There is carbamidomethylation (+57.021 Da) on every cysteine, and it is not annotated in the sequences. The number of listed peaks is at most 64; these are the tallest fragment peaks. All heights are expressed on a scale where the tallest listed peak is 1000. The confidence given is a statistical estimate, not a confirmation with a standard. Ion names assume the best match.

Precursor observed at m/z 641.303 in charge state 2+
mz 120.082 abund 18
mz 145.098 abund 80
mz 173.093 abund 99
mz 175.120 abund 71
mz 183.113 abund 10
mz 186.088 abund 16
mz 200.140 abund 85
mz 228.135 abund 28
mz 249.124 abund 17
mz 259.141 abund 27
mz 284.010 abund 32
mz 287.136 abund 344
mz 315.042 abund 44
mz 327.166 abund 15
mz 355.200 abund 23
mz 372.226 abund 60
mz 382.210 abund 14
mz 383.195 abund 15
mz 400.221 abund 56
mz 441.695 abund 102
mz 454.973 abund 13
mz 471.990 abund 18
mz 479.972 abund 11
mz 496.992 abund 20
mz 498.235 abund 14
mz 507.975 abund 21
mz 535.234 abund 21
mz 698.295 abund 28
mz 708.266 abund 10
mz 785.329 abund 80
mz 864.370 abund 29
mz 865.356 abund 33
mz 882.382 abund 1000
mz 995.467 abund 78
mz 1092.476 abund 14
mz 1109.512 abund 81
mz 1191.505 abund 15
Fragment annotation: y1 = 175.120, y4 = 535.234, y5 = 698.295, y6 = 785.329, y7 = 882.382, y7²⁺ = 441.695, y8 = 995.467, y8²⁺ = 498.235, y9 = 1109.512, b2 = 173.093, b3 = 287.136, b4 = 400.221, y7-H2O = 864.370, y7-NH3 = 865.356, y9-NH3 = 1092.476, b4-H2O = 382.210, b4-NH3 = 383.195, a2 = 145.098, a3 = 259.141, a4 = 372.226, internal AN = 186.088, internal NL-CO = 200.140, internal NL = 228.135, internal PSYNMD = 708.266
Top hit: TANLPSYNMDR, near certain
Modified residues: none | Elemental formula: C53H84N16O19S | Source protein: Ubiquitin-associated domain-containing protein 1 (UBAC1, Q9BSL1) | Location: 128-138 | Organism: Homo sapiens | Precursor neutral mass: 1280.591 Da | Order taken from the database: T1-A2, N8-D10

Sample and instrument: The sample was sourced from Homo sapiens. The fragmentation method was HCD.